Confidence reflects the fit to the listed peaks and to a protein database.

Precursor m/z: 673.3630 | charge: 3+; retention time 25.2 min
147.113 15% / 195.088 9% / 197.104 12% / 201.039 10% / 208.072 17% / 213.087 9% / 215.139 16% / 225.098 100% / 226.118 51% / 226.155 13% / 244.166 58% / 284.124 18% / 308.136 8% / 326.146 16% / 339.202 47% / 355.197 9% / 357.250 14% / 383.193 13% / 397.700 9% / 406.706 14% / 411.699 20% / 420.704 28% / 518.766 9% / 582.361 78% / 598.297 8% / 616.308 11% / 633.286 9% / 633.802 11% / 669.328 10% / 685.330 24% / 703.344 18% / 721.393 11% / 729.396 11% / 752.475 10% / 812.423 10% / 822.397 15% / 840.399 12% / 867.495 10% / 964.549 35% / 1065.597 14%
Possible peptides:
  SHTLYTHITPDAVPQLPK, high, 99%
Modified residues: none
Calculated mass: 2017.0633 Da
Share of listed intensity explained: 82%
Bond coverage: 12 of 17
Protein: Exported protein 2 (PF3D7_1471100, Q8IKC8)
Position in protein: 182-199
Order not shown by the fragments: S1-H2, L4-T6, D11-A12, P14-Q15
What each peak is: 147.113: y1; 197.104: a2; 213.087: internal PD; 215.139: internal TL; 225.098: b2; 226.118: internal PQ; 226.155: y2-H2O; 244.166: y2; 284.124: internal PDA; 308.136: b3-H2O; 326.146: b3; 339.202: internal PQL; 357.250: y3; 383.193: internal PDAV; 411.699: b7-H2O++; 420.704: b7++; 518.766: b9-H2O++; 582.361: y5; 669.328: b12++; 685.330: b6-H2O; 703.344: b6; 822.397: b7-H2O; 840.399: b7; 867.495: y8; 964.549: y9; 1065.597: y10

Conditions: Species: Plasmodium falciparum 3D7. Proteolysis: trypsin. Peptides were fragmented with HCD and the spectra were recorded on Q Exactive HF.